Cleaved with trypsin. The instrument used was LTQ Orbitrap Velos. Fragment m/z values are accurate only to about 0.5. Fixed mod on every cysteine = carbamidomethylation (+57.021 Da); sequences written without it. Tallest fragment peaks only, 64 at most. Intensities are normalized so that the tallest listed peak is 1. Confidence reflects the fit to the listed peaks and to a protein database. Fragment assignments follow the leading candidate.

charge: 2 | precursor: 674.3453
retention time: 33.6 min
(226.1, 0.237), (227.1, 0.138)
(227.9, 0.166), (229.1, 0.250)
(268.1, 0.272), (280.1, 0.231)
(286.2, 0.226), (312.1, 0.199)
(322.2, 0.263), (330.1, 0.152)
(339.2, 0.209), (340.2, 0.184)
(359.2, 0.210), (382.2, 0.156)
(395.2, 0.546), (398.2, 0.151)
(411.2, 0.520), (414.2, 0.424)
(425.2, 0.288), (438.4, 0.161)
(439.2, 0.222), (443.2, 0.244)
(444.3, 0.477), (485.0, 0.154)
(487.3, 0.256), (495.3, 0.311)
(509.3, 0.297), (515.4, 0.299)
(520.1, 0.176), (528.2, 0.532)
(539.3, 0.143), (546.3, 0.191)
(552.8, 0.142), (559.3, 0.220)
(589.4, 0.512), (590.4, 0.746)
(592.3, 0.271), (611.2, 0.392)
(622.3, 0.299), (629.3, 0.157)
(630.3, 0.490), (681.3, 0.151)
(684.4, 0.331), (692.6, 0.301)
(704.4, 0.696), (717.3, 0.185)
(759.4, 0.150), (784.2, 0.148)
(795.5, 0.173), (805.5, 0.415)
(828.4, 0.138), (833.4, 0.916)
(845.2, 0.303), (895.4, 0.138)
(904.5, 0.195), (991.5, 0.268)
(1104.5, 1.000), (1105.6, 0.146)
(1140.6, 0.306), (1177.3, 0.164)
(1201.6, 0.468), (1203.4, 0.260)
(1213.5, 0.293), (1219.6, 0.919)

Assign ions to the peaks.
589.4,y5
704.4,y6
833.4,y7
904.5,y8
991.5,y9
1104.5,y10
552.8,y10++
1219.6,y11
444.3,b4
515.4,b5
759.4,b7
1201.6,b11
226.1,b2-H2O
339.2,b3-H2O
828.4,b8-H2O
487.3,a5
1105.6,y10 isotope

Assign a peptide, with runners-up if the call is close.
KDISAEDSQNLK
Probability: 99%

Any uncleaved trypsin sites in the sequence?
Uncut after K1; total 1.

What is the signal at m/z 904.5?
The annotation at m/z 904.5 is y8, which stands for the last 8 residues (AEDSQNLK), charge 1+.

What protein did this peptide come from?
Malic enzyme (CGC21_16020, A0A504XX41), residues 1364 to 1375; it is shared, with other genes numbering 3.

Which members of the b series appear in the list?
b4, b5, b7 and b11.